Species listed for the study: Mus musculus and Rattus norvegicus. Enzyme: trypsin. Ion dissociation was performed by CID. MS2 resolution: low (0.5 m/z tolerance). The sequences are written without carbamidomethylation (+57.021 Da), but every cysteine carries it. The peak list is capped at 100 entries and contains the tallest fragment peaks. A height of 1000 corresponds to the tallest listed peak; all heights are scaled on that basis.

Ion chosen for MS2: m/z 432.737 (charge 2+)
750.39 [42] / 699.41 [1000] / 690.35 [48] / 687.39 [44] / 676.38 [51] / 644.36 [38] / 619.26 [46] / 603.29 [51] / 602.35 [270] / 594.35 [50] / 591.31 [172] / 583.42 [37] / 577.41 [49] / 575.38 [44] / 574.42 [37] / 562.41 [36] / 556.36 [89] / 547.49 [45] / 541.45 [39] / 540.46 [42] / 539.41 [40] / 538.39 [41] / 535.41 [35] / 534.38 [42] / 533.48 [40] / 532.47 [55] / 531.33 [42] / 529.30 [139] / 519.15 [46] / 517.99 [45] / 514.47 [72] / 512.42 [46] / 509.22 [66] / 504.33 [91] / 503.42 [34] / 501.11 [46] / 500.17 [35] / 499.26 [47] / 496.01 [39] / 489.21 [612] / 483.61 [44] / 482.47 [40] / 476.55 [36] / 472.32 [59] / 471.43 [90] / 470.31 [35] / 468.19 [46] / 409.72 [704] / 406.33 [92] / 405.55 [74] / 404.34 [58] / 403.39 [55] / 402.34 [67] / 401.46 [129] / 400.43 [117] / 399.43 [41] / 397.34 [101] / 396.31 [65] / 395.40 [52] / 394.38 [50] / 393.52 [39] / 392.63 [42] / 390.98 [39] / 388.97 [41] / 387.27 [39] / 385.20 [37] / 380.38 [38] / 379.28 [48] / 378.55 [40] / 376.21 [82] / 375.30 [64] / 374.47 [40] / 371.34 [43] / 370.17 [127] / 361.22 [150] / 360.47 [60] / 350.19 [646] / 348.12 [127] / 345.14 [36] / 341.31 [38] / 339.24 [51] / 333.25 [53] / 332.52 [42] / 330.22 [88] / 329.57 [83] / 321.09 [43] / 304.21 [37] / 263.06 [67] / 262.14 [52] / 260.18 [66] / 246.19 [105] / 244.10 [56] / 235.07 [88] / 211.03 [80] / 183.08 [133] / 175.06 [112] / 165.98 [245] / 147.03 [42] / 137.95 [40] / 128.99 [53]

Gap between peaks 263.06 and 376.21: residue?
The observed gap, 113.15, agrees with the residue mass of leucine or isoleucine (L/I), 113.08.

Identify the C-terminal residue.
R (arginine).

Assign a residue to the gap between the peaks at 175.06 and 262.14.
With a residue mass of 87.03, serine (S) matches the gap of 87.08.

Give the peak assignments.
y1+ +R (175.06); y2+ +S (262.14); y3+ +V (361.22); y4+ +Q (489.21); y5+ +I (602.35); y6+ +P (699.41); y6++ (350.19); b1+ +(fo)-H (165.98); b2+ +P (263.06); b3+ +I (376.21); b4+ +Q (504.33); b6+ +VS (690.35); a2+ (235.07); a3+ (348.12)

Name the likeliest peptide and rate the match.
(fo)-HPIQVSR [90%]

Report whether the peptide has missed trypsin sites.
No site was missed.

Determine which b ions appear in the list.
b1, b2, b3, b4 and b6.